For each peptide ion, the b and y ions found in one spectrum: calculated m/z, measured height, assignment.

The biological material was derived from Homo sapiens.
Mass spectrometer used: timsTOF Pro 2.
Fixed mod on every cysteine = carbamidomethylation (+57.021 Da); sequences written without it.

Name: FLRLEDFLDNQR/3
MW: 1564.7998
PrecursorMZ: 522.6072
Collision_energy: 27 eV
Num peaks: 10
417.220 48 y3
417.261 41 b3
532.247 100 y4
645.331 50 y5
659.388 9 b5
709.873 41 y11²⁺
774.414 75 b6
907.427 9 y7
921.483 9 b7
1036.469 11 y8

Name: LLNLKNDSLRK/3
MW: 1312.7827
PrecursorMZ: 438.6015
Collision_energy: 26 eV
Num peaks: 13
303.214 37 y2
309.682 23 y5²⁺
366.704 6 y6²⁺
416.298 22 y3
430.751 47 y7²⁺
487.293 20 y8²⁺
503.330 44 y4
544.315 59 y9²⁺
600.857 72 y10²⁺
618.357 38 y5
732.400 100 y6
811.467 55 b7
860.495 73 y7

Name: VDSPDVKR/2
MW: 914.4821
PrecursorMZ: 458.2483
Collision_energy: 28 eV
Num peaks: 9
215.103 97 b2
302.135 35 b3
303.214 49 y2
399.187 56 b4
402.282 100 y3
517.309 71 y4
614.362 78 y5
701.394 79 y6
816.421 14 y7

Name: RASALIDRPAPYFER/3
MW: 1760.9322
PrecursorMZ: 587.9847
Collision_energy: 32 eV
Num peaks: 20
356.177 43 y5²⁺
386.215 19 b4
440.222 70 y7²⁺
442.259 53 b8²⁺
451.230 19 y3
499.299 72 b5
518.272 42 y8²⁺
526.304 43 b10²⁺
574.830 65 b11²⁺
575.786 68 y9²⁺
612.383 25 b6
632.328 22 y10²⁺
656.362 100 b12²⁺
711.346 69 y5
727.410 63 b7
729.896 30 b13²⁺
782.383 61 y6
794.418 45 b14²⁺
803.423 48 y14²⁺
879.436 36 y7